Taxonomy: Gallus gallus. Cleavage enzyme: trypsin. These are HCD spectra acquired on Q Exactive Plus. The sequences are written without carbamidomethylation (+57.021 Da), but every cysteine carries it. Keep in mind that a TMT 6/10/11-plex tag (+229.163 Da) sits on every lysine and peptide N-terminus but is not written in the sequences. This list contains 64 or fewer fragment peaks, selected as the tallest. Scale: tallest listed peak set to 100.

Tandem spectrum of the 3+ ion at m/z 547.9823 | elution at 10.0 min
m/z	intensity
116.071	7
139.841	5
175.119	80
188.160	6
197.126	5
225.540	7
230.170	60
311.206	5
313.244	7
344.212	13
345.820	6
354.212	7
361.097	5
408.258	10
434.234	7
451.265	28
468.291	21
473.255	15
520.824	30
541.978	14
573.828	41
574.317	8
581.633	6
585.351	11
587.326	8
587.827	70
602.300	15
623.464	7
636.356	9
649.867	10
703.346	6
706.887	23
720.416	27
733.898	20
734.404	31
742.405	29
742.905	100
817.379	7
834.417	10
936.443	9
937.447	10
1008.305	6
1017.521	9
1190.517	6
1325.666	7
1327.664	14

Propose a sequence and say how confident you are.
#1 NEETNKPPVR, very high

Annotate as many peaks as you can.
175.12: y1, 587.83: b6(2+), 230.17: tag ion, 734.40: b9(2+), 520.82: y7(2+), 451.27: y4-NH3, 468.29: y4, 473.26: b2, 602.30: b3, 541.98: p-H2O(3+), 344.21: b1, 585.35: y8(2+), 649.87: y9(2+), 636.36: b7(2+), 817.38: b5, 354.21: y3-NH3, 703.35: b4

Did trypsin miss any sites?
Zero missed sites.